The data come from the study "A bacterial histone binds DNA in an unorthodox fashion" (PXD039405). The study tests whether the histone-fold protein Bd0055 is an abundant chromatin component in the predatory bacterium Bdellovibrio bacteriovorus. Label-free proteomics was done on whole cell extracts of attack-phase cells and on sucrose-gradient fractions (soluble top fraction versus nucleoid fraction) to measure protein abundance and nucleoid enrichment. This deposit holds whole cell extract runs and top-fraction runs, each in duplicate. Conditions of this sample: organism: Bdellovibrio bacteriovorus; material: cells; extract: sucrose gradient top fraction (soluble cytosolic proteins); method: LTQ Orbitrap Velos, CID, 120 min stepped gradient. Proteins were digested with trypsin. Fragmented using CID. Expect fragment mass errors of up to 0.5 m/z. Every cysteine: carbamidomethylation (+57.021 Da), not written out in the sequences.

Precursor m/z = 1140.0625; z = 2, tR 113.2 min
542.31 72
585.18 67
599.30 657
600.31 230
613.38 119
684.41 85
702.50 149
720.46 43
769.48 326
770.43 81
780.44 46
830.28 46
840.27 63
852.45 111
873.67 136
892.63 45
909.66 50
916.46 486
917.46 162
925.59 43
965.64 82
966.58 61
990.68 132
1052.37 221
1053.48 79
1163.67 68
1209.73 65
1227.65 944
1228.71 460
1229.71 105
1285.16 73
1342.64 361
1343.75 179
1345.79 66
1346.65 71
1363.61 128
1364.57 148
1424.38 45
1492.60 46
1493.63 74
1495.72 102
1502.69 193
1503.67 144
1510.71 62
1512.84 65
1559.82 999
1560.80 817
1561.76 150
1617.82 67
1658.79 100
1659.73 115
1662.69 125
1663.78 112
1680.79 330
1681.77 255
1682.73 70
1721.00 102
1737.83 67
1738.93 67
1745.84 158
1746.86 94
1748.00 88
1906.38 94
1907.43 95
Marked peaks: [(542.31, "y(6)"), (599.30, "y(7)"), (600.31, "y(7) M+1"), (702.50, "b(7)-H2O"), (720.46, "b(7)"), (769.48, "y(9)"), (770.43, "y(9) M+1"), (780.44, "y(16)^2"), (873.67, "y(18)^2"), (916.46, "y(10)"), (917.46, "y(10) M+1"), (990.68, "y(20)^2"), (1052.37, "b(10)"), (1053.48, "b(10) M+1"), (1209.73, "y(13)-H2O"), (1227.65, "y(13)"), (1228.71, "y(13) M+1"), (1342.64, "y(14)"), (1343.75, "y(14) M+1"), (1346.65, "b(13)-NH3"), (1363.61, "b(13)"), (1492.60, "b(14)-H2O"), (1493.63, "b(14)-NH3"), (1502.69, "y(15)"), (1503.67, "y(15) M+1"), (1510.71, "b(14)"), (1559.82, "y(16)"), (1560.80, "y(16) M+1"), (1658.79, "y(17)"), (1659.73, "y(17) M+1"), (1662.69, "b(16)-H2O"), (1663.78, "b(16)-H2O M+1"), (1680.79, "b(16)"), (1681.77, "b(16) M+1"), (1737.83, "b(17)"), (1738.93, "b(17) M+1"), (1745.84, "y(18)"), (1746.86, "y(18) M+1")]
Suggested sequence: IVSYASVGCDPTIM[+15.9949]GIGPAGAAR (near certain)
Calculated monoisotopic mass: 2278.1086 Da; Precursor mass error: +0.8 ppm; Precursor neutral mass: 2278.110 Da